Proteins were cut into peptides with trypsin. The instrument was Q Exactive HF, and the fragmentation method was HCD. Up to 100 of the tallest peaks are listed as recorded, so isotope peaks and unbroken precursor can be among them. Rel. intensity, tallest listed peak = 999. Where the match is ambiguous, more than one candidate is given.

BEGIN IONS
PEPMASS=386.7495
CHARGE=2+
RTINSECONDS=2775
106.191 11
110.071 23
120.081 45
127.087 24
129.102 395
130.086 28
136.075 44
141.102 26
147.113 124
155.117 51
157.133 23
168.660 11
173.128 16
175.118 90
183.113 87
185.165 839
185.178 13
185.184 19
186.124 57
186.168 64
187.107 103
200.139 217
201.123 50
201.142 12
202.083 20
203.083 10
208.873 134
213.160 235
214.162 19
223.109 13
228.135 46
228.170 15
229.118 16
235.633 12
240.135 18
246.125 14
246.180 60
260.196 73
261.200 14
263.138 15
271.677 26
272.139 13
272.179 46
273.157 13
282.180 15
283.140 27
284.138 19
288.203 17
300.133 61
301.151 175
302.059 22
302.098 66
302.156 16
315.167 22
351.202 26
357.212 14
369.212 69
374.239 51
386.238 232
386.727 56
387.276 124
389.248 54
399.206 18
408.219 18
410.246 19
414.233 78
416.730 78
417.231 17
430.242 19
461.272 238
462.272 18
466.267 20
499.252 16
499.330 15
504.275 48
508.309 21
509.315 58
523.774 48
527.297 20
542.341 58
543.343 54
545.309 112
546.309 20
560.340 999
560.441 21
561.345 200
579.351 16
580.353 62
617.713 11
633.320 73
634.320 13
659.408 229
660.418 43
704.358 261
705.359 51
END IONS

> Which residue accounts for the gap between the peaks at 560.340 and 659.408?
The match is valine (V): gap 99.068, residue mass 99.068.

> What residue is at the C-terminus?
K (lysine).

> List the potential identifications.
LVVSNLK
Confidence: very high

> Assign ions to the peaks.
147.113 y1, 260.196 y2, 374.239 y3, 461.272 y4, 560.340 y5, 659.408 y6, 213.160 b2, 129.102 y1-H2O, 130.086 y1-NH3, 357.212 y3-NH3, 185.165 a2, 187.107 internal VS, 200.139 internal NL-CO, 202.083 internal SN, 228.135 internal NL, 283.140 internal VSN-H2O, 301.151 internal VSN, 315.167 internal SNL, 414.233 internal VSNL, 201.142 internal NL-CO 13C, 214.162 b2 13C, 261.200 y2 13C, 302.156 internal VSN 13C, 462.272 y4 13C, 561.345 y5 13C
Probable co-eluting peptide: IDVKAEDTLR/3 at m/z 387.21, with 175.118 y1, 229.118 b2, 288.203 y2, 389.248 y3, 504.275 y4, 633.320 y5, 704.358 y6